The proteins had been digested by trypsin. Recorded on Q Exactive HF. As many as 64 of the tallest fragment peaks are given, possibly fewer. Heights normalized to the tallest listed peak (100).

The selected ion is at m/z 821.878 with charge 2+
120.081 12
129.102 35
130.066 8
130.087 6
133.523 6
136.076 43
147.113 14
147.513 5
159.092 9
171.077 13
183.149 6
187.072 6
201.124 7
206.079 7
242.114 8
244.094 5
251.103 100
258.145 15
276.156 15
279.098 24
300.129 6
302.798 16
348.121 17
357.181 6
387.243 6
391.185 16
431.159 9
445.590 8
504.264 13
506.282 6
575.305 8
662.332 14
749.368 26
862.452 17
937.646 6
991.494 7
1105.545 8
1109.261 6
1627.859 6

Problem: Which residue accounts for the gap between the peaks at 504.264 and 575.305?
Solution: The residue matching the gap of 71.041 is alanine (A), residue mass 71.037.

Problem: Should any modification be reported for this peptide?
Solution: Negative.

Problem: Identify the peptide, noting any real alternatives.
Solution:
1. DYSTANELSSALDEK, 0.99

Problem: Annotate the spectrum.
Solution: 129.102: y1-H2O, 130.087: y1-NH3, 136.076: imm(Y), 147.113: y1, 201.124: internal LS, 244.094: internal NE, 251.103: a2, 258.145: y2-H2O, 276.156: y2, 279.098: b2, 348.121: b3-H2O, 391.185: y3, 504.264: y4, 575.305: y5, 662.332: y6, 749.368: y7, 862.452: y8, 991.494: y9, 1105.545: y10

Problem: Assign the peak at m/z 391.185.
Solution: The peak at m/z 391.185 is the ion y3, which here means the last 3 residues (DEK), charge 1+.

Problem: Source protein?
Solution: Glutaminase GtaA (IFM46972_02051, A0A8H3NDF8, Aspergillus udagawae), residues 317 to 331; the same sequence is also encoded elsewhere (other genes: 3).